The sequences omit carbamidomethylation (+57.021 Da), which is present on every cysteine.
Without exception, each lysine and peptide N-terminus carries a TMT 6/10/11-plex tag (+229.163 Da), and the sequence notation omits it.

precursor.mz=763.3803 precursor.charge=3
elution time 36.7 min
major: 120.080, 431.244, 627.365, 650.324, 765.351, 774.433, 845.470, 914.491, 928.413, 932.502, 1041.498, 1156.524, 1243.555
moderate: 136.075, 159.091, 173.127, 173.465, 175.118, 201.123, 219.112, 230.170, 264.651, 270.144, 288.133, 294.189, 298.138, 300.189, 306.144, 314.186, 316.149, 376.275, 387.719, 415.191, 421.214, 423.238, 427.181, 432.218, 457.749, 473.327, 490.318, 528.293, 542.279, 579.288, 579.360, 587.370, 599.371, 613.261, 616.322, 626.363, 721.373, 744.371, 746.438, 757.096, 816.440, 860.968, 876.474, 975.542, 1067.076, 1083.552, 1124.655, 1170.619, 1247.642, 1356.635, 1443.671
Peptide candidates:
1. SNPVFASLSDLYDAFQER [secure]
Mods: only the fixed ones
Calculated mass: 2287.1324 Da
Error: -5.8 ppm
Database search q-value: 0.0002
Stretches of unproven order: S1-N2, Q16-E17
Annotation: 175.118 -> y1+; 432.218 -> y3+; 579.288 -> y4+; 650.324 -> y5+; 765.351 -> y6+; 928.413 -> y7+; 1041.498 -> y8+; 1156.524 -> y9+; 1243.555 -> y10+; 1356.635 -> y11+; 1443.671 -> y12+; 431.244 -> b2+; 528.293 -> b3+; 627.365 -> b4+; 774.433 -> b5+; 845.470 -> b6+; 932.502 -> b7+; 1247.642 -> b10+; 415.191 -> y3-NH3+; 914.491 -> b7-H2O+; 599.371 -> a4+; 746.438 -> a5+; 173.127 -> int. SL-CO; 201.123 -> int. SL; 219.112 -> int. FA; 288.133 -> int. FAS-H2O; 298.138 -> int. LSD-H2O; 306.144 -> int. FAS; 316.149 -> int. LSD; 120.080 -> Imm-F; 136.075 -> Imm-Y; 230.170 -> cleaved tag

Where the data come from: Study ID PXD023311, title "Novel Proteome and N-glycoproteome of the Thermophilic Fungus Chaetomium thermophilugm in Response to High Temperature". The sample under study is from Thermochaetoides thermophila. Experimental condition: strain: CGMCC 3.17990; material: mycelium; medium: CCM medium; time: 3 days growth; temperature: 30, 50 and 55 °C mixed in one TMT set; fraction: 9. Proteins were digested with trypsin. For these measurements the instrument was Q Exactive Plus and fragmentation was done by HCD.